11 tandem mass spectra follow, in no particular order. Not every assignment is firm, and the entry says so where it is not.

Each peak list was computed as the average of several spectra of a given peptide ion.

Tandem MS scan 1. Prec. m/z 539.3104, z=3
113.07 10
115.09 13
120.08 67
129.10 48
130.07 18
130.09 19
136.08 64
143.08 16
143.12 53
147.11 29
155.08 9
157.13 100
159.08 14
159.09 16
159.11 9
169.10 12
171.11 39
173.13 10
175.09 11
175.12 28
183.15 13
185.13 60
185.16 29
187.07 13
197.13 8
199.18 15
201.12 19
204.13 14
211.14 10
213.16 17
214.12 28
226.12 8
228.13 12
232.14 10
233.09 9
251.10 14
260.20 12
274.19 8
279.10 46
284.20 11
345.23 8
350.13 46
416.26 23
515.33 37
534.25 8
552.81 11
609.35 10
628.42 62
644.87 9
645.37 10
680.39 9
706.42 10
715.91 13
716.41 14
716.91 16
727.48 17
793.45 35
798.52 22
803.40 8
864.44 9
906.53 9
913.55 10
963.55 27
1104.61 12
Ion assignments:
mz,ion
120.08,imm. F
129.10,y1-H2O+
130.09,y1-NH3+
147.11,y1+
157.13,a2+
185.13,b2+
204.13,y2+
214.12,int. AAA
645.37,y11++
716.41,y13++
716.91,y13++ isotope
ID: ALAAALGQIEK(pam)QFGK 0.90
Calculated mass: 1614.9093 Da

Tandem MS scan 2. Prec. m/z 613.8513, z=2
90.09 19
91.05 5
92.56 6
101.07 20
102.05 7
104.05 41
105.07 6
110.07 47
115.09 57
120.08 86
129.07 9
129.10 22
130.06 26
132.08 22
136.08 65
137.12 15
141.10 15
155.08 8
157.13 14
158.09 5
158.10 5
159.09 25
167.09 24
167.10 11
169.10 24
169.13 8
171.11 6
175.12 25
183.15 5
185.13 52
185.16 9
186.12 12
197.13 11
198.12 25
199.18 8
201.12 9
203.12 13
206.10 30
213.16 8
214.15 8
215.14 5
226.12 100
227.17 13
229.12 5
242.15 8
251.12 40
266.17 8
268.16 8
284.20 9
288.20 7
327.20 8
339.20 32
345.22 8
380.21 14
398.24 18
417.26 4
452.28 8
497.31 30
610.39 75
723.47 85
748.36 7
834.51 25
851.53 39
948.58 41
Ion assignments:
mz,ion
101.07,imm. Q
104.05,imm. M
120.08,imm. F
185.13,y1+
251.12,a2+
284.20,y2+
327.20,int. LVN
339.20,int. PQI
398.24,y3+
452.28,int. PQIL
497.31,y4+
610.39,y5+
723.47,y6+
834.51,y7-NH3+
851.53,y7+
948.58,y8+
ID: MFPQILVNVR(+10) 0.99
Calculated mass: 1225.6881 Da

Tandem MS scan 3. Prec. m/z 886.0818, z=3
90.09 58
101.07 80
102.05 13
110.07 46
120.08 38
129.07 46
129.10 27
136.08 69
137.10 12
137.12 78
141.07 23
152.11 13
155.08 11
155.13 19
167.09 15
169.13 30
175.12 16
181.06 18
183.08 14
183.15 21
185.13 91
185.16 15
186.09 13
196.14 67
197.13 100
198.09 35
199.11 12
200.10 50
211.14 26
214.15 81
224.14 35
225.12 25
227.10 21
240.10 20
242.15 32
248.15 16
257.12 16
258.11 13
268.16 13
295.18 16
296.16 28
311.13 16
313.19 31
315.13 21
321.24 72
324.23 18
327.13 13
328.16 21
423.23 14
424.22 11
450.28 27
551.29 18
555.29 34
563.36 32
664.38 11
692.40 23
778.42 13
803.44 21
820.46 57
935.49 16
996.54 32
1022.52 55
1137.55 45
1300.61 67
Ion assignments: -
ID: unassigned

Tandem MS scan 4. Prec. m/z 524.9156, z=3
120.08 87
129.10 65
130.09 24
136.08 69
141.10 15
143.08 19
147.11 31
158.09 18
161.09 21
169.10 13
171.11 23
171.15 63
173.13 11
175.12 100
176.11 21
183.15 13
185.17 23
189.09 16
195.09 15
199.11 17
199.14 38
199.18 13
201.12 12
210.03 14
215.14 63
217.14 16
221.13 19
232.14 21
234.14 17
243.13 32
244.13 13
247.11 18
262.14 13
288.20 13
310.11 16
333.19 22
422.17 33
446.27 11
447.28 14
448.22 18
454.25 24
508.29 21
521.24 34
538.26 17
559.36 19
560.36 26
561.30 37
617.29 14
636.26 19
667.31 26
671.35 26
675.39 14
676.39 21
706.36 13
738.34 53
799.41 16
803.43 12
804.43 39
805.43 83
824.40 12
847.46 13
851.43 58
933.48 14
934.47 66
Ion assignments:
mz,ion
129.10,y1-H2O+
130.09,y1-NH3+
147.11,y1+
161.09,a2+
189.09,b2+
244.13,y2-H2O+
262.14,y2+
422.17,y3+
521.24,y4+
636.26,y5+
824.40,b8+
ID: STVGHDLNLDVC(cam)S(fo)K 0.90
Calculated mass: 1571.7250 Da

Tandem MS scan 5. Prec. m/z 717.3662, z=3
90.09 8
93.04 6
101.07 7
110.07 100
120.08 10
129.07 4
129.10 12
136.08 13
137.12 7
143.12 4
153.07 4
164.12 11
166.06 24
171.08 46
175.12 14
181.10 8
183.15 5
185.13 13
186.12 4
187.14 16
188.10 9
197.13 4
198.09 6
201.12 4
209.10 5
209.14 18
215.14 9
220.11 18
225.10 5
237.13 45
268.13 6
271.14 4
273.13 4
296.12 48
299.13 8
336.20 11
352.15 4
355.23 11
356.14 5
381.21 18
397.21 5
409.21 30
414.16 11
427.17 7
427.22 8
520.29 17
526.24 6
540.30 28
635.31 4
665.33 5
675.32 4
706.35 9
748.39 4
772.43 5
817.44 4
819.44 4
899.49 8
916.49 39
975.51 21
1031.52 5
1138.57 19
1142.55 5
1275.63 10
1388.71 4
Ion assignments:
mz,ion
110.07,imm. H
120.08,imm. F
136.08,imm. Y
185.13,y1+
209.14,a2+
237.13,b2+
336.20,b3+
355.23,y3+
356.14,int. MSH
427.17,int. MSHA
817.44,y7+
975.51,y9+
1138.57,y10+
1275.63,y11+
1388.71,y12+
ID: VHVMSHALHYGTSVFEGIR(+10) 0.99
Calculated mass: 2149.0766 Da

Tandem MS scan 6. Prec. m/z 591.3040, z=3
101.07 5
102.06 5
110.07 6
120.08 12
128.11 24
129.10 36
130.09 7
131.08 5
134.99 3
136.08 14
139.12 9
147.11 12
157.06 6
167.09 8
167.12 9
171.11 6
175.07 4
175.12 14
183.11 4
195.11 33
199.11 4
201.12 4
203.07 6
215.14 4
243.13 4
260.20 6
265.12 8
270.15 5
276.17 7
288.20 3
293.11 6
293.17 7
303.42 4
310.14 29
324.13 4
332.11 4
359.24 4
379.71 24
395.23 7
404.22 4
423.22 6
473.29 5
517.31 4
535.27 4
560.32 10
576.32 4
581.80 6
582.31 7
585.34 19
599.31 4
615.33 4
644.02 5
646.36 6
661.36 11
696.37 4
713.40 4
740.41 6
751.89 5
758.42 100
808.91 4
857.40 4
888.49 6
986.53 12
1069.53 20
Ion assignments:
mz,ion
101.07,imm. Q
102.06,imm. E
120.08,imm. F
128.11,a1+
175.12,y1+
270.15,b2+
288.20,y2+
293.17,y5++
359.24,y3+
535.27,y10++
585.34,y5+
599.31,y11++
696.37,y6-NH3+
713.40,y6+
751.89,y14++
808.91,y15++
1069.53,y10+
ID: (ac)-LNSAFKPSGDQPEAIR 0.99
Calculated mass: 1770.8901 Da

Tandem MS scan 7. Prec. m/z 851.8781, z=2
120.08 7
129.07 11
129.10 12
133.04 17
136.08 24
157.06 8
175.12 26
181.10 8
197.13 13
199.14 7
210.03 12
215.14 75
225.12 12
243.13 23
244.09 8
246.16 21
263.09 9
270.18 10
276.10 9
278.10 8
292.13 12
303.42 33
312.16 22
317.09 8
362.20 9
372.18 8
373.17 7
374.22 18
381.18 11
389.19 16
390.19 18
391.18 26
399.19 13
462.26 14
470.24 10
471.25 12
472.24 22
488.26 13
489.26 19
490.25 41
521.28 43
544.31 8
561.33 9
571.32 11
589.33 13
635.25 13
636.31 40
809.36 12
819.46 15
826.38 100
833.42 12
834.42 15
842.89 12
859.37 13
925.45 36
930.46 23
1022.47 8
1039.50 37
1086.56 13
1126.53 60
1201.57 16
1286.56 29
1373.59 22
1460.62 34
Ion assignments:
mz,ion
120.08,imm. F
133.04,imm. C(cam)
175.12,y1+
215.14,a2+
225.12,b2-H2O+
243.13,b2+
246.16,y2+
312.16,b3-H2O+
374.22,y3+
399.19,b4-H2O+
521.28,y4+
636.31,y5+
809.36,y6-NH3+
826.38,y6+
859.37,b8-H2O+
925.45,y7+
1022.47,y8-NH3+
1039.50,y8+
1126.53,y9+
1286.56,y10+
1373.59,y11+
1460.62,y12+
ID: EISSC(cam)SNVW(kyn)DFQAR 0.99
Calculated mass: 1701.7417 Da

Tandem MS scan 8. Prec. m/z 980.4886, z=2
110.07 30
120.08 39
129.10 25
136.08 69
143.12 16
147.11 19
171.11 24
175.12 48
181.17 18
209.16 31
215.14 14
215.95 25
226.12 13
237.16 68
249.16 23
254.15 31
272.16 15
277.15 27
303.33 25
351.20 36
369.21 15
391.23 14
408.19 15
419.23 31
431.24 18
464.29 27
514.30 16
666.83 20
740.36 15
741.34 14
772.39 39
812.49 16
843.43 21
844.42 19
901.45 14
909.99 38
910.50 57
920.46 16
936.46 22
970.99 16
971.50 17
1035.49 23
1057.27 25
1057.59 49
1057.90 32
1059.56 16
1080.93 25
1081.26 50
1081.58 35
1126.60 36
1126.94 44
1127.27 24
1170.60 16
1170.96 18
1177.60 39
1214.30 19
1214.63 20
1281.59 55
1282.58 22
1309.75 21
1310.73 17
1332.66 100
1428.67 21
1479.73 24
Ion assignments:
mz,ion
120.08,imm. F
136.08,imm. Y
254.15,b3-H2O+
272.16,b3+
391.23,a4+
419.23,b4+
514.30,b5-H2O+
741.34,y6+
936.46,y16-NH3++
1281.59,y11+
1282.58,y11+ isotope
1428.67,y12+
ID: ATVFIFPDLNTGNTTYK(cm) 0.90
Calculated mass: 1958.9626 Da

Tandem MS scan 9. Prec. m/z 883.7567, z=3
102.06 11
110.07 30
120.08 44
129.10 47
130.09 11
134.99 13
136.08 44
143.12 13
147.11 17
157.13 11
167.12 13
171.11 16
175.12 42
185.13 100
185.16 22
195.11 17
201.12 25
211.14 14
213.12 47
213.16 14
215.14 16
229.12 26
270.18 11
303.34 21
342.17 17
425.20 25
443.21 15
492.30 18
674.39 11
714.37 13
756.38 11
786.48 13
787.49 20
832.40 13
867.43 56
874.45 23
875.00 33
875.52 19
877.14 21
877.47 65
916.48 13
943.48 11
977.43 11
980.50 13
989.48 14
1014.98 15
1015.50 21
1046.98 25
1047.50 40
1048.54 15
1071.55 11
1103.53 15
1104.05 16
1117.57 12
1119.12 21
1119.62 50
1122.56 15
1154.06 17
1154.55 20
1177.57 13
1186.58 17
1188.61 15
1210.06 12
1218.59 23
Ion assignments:
mz,ion
102.06,imm. E
110.07,imm. H
120.08,imm. F
136.08,imm. Y
175.12,y1+
425.20,y7-H2O++
492.30,y4+
756.38,y12++
867.43,y7+
980.50,y8+
989.48,y16++
1014.98,y17-CH4SO++
1015.50,y17-CH4SO++ isotope
1046.98,y17++
1047.50,y17++ isotope
1103.53,y18++
1104.05,y18++ isotope
1117.57,y9+
1154.06,y19++
1154.55,y19++ isotope
1186.58,y20-CH4SO++
1188.61,y10+
1210.06,y20-NH3++
1218.59,y20++
ID: (carb)-AVETIDFM(ox)TAHWAHLPYDFLGR 0.98
Calculated mass: 2648.2482 Da

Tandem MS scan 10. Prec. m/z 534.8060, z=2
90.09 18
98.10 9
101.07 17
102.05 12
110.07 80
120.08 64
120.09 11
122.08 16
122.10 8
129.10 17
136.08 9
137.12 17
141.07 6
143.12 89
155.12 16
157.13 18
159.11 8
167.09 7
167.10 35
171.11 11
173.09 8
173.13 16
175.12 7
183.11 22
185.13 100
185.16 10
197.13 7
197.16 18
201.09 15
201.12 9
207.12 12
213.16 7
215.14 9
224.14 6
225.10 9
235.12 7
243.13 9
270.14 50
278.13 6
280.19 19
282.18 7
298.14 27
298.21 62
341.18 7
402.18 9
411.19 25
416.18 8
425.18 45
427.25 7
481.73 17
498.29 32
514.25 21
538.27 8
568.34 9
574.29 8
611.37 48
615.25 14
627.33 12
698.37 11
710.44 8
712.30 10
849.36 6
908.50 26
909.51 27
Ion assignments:
mz,ion
102.05,imm. E
143.12,a2+
171.11,b2+
ID: GIDTVLAELR(-h2o) 0.60

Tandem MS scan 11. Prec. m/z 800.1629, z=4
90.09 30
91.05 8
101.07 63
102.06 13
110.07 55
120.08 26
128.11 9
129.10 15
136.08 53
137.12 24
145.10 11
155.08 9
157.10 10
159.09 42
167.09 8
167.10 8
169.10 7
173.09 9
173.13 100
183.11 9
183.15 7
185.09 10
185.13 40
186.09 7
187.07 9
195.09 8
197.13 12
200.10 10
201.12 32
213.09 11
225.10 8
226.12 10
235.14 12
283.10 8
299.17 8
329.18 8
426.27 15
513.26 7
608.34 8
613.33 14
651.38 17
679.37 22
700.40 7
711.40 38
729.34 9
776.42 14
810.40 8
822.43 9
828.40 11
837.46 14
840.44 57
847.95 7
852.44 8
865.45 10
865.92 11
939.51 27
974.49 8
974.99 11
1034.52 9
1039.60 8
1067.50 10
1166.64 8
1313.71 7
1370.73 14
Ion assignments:
mz,ion
101.07,imm. Q
102.06,imm. E
110.07,imm. H
120.08,imm. F
136.08,imm. Y
173.13,a2+
183.11,b2-H2O+
200.10,int. GAA
201.12,b2+
329.18,b3+
837.46,b7-NH3+
840.44,y14-NH3++
ID: TVQPLMK(prop)DGAALGYS(prop)HGFNIVEVGEQIR(prop) 0.60

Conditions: The sample under study is from Escherichia coli. Frag. method: HCD.